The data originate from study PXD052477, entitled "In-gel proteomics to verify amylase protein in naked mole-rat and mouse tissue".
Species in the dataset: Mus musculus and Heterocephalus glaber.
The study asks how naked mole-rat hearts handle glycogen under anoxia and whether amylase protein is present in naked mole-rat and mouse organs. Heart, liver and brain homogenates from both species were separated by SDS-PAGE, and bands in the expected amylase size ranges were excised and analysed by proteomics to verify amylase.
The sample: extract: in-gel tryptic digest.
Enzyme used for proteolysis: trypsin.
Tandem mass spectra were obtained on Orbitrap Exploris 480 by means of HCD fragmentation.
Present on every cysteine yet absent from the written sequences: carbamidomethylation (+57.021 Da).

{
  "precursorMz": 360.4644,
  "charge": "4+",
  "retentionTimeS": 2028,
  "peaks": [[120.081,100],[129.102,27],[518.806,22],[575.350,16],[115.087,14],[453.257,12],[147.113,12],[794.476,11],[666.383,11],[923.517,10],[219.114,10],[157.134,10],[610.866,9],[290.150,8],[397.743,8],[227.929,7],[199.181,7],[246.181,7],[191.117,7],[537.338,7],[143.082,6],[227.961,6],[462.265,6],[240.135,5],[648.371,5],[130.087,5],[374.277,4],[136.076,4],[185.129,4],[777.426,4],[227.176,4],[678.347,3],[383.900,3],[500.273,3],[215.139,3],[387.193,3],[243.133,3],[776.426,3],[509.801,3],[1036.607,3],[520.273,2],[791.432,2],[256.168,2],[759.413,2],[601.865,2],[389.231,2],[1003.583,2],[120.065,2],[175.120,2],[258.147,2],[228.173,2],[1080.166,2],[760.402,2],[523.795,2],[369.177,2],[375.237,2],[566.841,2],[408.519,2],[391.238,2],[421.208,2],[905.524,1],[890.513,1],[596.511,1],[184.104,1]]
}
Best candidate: FAALLEKEYKVK (prob. 0.99)
PTMs: none
Precursor mass error: +3.7 ppm
Share of listed intensity explained: 87%
Bond coverage: 10 of 11
Annotation:
AA-CO internal 115.087
Imm-F 120.081
y1-H2O 129.102
y1-NH3 130.087
Imm-Y 136.076
AA internal 143.082
y1 147.113
AL-CO internal 157.134
AL internal 185.129
a2 191.117
LL-CO internal 199.181
LE-CO internal 215.139
b2 219.114
LL internal 227.176
y2-H2O 228.173
EK-H2O internal 240.135
LE internal 243.133
y2 246.181
AAL internal 256.168
EK internal 258.147
b3 290.150
y3 374.277
y9(3+) 383.900
y6-NH3(2+) 389.231
y6(2+) 397.743
KEY internal 421.208
y7-H2O(2+) 453.257
y7(2+) 462.265
LEKE internal 500.273
y8-H2O(2+) 509.801
y8(2+) 518.806
EYKV internal 520.273
y4 537.338
y9-NH3(2+) 566.841
y9(2+) 575.350
y10-H2O(2+) 601.865
y10(2+) 610.866
y5-H2O 648.371
y5 666.383
y6 794.476
y7 923.517
y8 1036.607